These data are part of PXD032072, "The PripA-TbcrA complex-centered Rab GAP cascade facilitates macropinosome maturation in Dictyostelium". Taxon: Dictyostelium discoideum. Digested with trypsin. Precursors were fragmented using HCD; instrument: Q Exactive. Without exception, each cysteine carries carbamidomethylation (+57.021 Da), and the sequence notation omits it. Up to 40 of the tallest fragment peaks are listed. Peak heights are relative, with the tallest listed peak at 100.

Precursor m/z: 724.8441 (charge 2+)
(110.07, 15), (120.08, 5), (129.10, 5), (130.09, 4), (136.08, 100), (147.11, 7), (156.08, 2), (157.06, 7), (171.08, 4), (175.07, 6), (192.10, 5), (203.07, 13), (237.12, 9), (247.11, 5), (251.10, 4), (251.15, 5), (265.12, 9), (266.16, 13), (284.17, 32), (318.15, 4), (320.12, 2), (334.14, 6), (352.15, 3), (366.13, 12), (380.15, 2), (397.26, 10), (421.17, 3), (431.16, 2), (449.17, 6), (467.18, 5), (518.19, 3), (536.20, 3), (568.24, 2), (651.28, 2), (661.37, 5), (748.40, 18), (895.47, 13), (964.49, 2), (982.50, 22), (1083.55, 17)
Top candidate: SDYTSFSTYIHK
Confidence: 99%
PTMs: none
Elemental formula: C66H93N15O22
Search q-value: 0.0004
Source protein: Histone H2B.v3 (H2Bv3, Q54LP8)
Taxon: Dictyostelium discoideum
Order not shown by the fragments: S1-D2, T8-Y9
Fragment assignments:
* 110.07 = imm H
* 120.08 = imm F
* 129.10 = y1-H2O
* 130.09 = y1-NH3
* 136.08 = imm Y
* 147.11 = y1
* 175.07 = a2
* 203.07 = b2
* 237.12 = YT-CO internal
* 247.11 = YT-H2O internal
* 251.15 = IH internal
* 265.12 = YT internal
* 266.16 = y2-H2O
* 284.17 = y2
* 334.14 = YTS-H2O internal
* 352.15 = YTS internal
* 366.13 = b3
* 380.15 = DYT internal
* 397.26 = y3
* 449.17 = b4-H2O
* 467.18 = b4
* 536.20 = b5-H2O
* 661.37 = y5
* 748.40 = y6
* 895.47 = y7
* 964.49 = y8-H2O
* 982.50 = y8
* 1083.55 = y9